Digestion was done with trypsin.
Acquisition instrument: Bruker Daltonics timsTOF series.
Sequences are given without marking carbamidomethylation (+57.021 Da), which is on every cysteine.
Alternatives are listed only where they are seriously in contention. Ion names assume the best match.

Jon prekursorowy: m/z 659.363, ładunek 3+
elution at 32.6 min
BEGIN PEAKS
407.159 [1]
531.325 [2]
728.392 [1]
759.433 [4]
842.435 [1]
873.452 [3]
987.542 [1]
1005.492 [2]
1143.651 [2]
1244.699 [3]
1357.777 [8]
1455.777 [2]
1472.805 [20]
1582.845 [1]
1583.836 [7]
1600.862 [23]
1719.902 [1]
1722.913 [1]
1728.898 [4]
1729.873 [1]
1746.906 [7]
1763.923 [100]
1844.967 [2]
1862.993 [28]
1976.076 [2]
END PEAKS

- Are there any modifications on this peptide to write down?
  Negative.

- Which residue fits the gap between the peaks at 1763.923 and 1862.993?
  The distance between the peaks is 99.070, which fits the residue mass of valine (V), 99.068.

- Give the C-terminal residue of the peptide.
  It is arginine (R).

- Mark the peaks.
  1763.923 y14
1862.993 y15
1600.862 y13
1472.805 y12
1357.777 y11
1746.906 y14-NH3
1583.836 y13-NH3
759.433 y6
873.452 y14-H2O++
1244.699 y10
531.325 y4
1455.777 y12-NH3
1976.076 precursor
1844.967 y15-H2O
1143.651 y9
987.542 y8
1582.845 y13-H2O
728.392 y12-NH3++

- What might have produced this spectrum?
  IVYQDLTRLDVEIKDR
Confidence: 0.99
Could also be: -

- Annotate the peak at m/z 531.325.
  The identity of the m/z 531.325 peak is y4: the last 4 residues (IKDR), charge 1+.

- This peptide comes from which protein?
  2,3-bisphosphoglycerate-independent phosphoglycerate mutase (gpmI, Q8XDE9, Escherichia coli), residues 76 to 91.

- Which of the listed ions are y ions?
  y4, y6, y8, y9, y10, y11, y12, y13, y14 and y15.